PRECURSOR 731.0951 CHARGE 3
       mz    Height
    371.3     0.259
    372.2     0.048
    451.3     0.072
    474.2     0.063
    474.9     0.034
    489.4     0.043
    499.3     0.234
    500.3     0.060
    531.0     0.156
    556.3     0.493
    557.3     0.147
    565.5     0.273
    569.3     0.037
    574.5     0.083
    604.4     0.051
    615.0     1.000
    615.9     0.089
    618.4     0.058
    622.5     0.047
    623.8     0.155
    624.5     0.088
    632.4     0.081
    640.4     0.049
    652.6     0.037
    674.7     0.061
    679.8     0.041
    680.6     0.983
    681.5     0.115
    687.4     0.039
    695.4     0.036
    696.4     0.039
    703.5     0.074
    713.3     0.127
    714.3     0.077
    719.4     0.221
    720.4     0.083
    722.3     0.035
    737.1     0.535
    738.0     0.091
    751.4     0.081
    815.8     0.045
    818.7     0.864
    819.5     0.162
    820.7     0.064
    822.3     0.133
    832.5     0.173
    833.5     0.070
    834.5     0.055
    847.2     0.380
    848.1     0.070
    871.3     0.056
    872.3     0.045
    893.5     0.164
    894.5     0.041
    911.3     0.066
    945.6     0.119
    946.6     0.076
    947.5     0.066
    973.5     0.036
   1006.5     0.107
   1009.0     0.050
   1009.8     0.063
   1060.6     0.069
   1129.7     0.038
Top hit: [TMTpro]-TEGELLLSVLLYGQPVR
Confidence in the match: confident
Lower-ranked matches: -
Modifications: a TMTpro tag on the N-terminus
Calculated mass: 2190.2585 Da
Precursor error: +2.3 ppm
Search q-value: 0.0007
Neutral mass: 2190.263 Da
Stretches of unproven order: E2-L7, P15-R17
Fragment assignments: 371.3 y3, 372.2 y3 13C, 499.3 y4, 500.3 y4 13C, 531.0 b7^2, 556.3 y5, 557.3 y5 13C, 565.5 b8-H2O^2, 574.5 b8^2, 615.0 b9-H2O^2, 623.8 b9^2, 680.6 b10^2, 703.5 b4-H2O, 719.4 y6, 720.4 y6 13C, 737.1 b11^2, 818.7 b12^2, 832.5 y7, 833.5 y7 13C, 847.2 b13^2, 893.5 y16^2, 945.6 y8, 946.6 y8 13C, 1060.6 b7, 1129.7 b8-H2O

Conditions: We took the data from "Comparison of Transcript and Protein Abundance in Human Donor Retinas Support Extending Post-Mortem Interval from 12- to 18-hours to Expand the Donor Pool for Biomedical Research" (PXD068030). Organism of origin: Homo sapiens. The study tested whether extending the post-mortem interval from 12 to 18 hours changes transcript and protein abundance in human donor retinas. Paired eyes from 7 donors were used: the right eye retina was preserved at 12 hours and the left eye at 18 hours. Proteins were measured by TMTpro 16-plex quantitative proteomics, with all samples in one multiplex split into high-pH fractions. Retina punches were lysed in SDS/TEAB by bead beating and sonication, then S-Trap trypsin digested and TMTpro 16-plex labelled. The mixture was split into 20 online high-pH fractions, then run on low-pH 140-min RP LC on an Orbitrap Eclipse with SPS-MS3. The proteins had been digested by trypsin. Spectra were acquired by CID fragmentation; the instrument was Orbitrap Eclipse. Low-resolution MS/MS; allow 0.5 m/z on fragment masses.